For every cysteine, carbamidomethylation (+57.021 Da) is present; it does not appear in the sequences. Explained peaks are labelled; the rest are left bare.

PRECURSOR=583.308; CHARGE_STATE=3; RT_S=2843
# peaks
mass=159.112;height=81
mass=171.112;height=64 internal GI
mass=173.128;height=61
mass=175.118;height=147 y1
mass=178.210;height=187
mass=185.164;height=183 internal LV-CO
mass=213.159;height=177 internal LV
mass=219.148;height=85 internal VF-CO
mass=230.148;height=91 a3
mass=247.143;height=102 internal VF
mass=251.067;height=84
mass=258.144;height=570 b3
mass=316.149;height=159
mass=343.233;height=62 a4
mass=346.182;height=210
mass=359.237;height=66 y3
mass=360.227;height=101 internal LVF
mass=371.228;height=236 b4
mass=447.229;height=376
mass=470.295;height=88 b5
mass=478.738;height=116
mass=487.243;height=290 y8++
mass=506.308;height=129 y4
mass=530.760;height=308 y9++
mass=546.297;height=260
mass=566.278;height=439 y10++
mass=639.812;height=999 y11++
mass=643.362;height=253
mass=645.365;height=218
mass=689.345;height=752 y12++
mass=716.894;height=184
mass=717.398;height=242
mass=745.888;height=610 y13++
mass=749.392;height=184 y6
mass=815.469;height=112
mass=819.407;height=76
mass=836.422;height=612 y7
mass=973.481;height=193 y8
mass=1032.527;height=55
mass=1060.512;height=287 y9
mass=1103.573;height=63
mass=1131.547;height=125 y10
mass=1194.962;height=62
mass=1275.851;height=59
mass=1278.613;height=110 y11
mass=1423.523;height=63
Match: SGILVFASHSNEFLAR
How sure: 99%
PTMs: none
Chemical formula: C79H122N22O23
Theoretical neutral mass: 1746.9053 Da
Protein: O-antigen/lipopolysaccharide ABC transporter ATP-binding protein RfbE (rfbE, I7GGD1)
Location: 207-222
Protein's organism: Mycolicibacterium smegmatis
Observed mass: 1746.902 Da
Order taken from the database: S1-I3, N11-E12, L14-A15

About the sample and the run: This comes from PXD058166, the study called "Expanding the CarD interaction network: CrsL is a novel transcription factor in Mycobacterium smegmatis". The biological material was derived from Mycolicibacterium smegmatis. The proteins had been digested by trypsin. Mass spectrometer Orbitrap Fusion Lumos, fragmentation HCD.